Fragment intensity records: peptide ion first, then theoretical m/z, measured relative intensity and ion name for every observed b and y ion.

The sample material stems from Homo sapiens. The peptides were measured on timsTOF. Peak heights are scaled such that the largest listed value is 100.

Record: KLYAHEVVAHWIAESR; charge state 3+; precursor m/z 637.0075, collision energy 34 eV
262.151 75 y2
391.194 57 y3
449.730 78 y7^2
462.231 73 y4
470.766 80 b8^2
476.287 36 b4
574.814 74 b10^2
575.315 88 y5
584.317 68 y10^2
613.346 84 b5
648.838 100 y11^2
717.368 51 y12^2
724.396 66 b12^2
742.388 56 b6
752.886 91 y13^2
759.914 64 b13^2
761.394 79 y6
834.418 63 y14^2
841.457 35 b7
890.960 57 y15^2
898.453 35 y7
940.525 78 b8
969.490 78 y8
1011.562 87 b9
1148.621 66 b10
1296.670 34 y11

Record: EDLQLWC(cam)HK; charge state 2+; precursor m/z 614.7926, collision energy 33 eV
245.077 51 b2
284.172 56 y2
358.161 66 b3
444.202 62 y3
486.219 100 b4
599.304 20 b5
630.282 64 y4
743.366 49 y5
871.424 69 y6
984.508 22 y7
1099.535 52 y8

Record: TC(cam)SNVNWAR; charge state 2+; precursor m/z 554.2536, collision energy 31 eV
246.156 5 y2
262.086 11 b2
349.118 7 b3
432.235 10 y3
463.161 5 b4
546.278 35 y4
562.229 5 b5
645.347 14 y5
676.272 1 b6
759.390 42 y6
846.422 100 y7
862.351 2 b7
1006.452 12 y8

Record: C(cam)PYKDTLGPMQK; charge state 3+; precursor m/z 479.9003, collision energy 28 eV
275.171 28 y2
337.189 42 y6^2
406.212 43 y3
421.154 72 b3
503.265 70 y4
516.745 58 b9^2
549.249 48 b4
560.286 100 y5
582.265 80 b10^2
664.276 85 b5
673.370 42 y6
765.324 30 b6
774.418 19 y7
889.445 32 y8
935.429 58 b8

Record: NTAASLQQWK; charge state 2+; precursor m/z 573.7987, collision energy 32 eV
216.098 36 b2
287.135 27 b3
333.192 32 y2
358.172 25 b4
461.251 44 y3
589.309 59 y4
686.347 24 b7
702.393 28 y5
789.425 100 y6
814.405 11 b8
860.462 56 y7
931.500 86 y8
1032.547 14 y9

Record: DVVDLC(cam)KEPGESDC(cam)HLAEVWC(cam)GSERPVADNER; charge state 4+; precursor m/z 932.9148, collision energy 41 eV
314.171 45 b3
542.282 49 b5
788.352 53 y13^2
800.390 7 y7
837.886 35 y14^2
871.361 65 b15^2
927.904 51 b16^2
937.926 100 y16^2
959.450 91 b8
963.422 34 b17^2
994.468 67 y17^2

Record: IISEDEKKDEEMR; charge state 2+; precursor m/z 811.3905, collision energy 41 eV
564.245 70 y4
679.272 50 y5
807.367 86 y6
935.461 93 y7
1064.504 66 y8
1395.606 100 y11

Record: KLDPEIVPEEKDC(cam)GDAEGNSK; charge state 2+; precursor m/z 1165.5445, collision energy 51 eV
605.289 96 y6
696.393 62 b6
795.461 100 b7
1180.490 81 y11
1634.696 91 y15

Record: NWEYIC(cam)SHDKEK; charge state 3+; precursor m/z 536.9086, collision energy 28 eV
452.203 48 y7^2
508.745 38 y8^2
519.277 100 y4
590.277 37 y9^2
654.798 38 y10^2
743.368 29 y6
903.399 82 y7
1016.483 48 y8

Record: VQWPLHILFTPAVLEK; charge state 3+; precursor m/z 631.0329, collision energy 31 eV
634.374 100 y11^2
656.398 85 y6
739.443 65 y13^2
757.445 57 y7
761.409 40 b6
832.482 55 y14^2
904.514 52 y8
1017.598 8 y9
1130.682 37 y10

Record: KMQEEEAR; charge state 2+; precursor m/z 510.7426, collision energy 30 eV
260.143 83 b2
375.199 94 y3
388.201 77 b3
504.241 52 y4
633.284 52 y5
761.342 70 y6
775.329 100 b6
892.383 80 y7